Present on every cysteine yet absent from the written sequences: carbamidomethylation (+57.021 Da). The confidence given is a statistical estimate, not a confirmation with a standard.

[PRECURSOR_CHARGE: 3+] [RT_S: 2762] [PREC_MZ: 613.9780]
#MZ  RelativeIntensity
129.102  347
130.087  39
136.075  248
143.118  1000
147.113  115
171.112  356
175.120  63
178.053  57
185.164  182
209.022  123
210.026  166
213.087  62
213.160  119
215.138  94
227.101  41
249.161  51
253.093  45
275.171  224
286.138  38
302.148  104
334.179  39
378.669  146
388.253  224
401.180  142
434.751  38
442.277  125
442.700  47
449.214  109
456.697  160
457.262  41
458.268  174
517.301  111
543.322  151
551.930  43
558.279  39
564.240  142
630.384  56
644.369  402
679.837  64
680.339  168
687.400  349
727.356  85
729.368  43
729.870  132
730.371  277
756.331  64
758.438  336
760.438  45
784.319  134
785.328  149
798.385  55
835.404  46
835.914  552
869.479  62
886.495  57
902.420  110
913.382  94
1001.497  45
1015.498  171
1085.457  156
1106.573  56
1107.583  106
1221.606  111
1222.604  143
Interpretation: AVPDVHDGYQAGLEIGAK (high, 99%)
Molecular formula: C81H126N22O27 | Calculated mass: 1838.9163 Da | Mass error: -2.2 ppm | Species: Amycolatopsis mediterranei | Observed mass: 1838.912 Da | Residues the ladder does not order: A1-V2, P3-D4, G8-Y9, G16-A17
What each peak is:
mz,ion
129.102,y1-H2O
130.087,y1-NH3
136.075,immonium Y
143.118,a2
147.113,y1
171.112,b2
275.171,y3
388.253,y4
434.751,y9-H2O++
449.214,int PDVH
517.301,y5
564.240,int PDVHD
630.384,y6
679.837,y13++
687.400,y7
729.368,y14++
758.438,y8
835.404,y16++
869.479,y9-NH3
886.495,y9
1106.573,y11
1221.606,y12
1222.604,y12 isotope
Likely interfering peptide: TFHQGGVAGDDITTGLPR, 3+, precursor 614.64. Ions: y1 175.120, y4 442.277, y5 543.322, y6 644.369, b8 798.385, b11 1085.457

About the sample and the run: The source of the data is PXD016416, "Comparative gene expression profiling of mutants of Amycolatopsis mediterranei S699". Biological source: Amycolatopsis mediterranei S699. Sample conditions: material: cells. Digestion was done with trypsin. These spectra were measured on Q Exactive.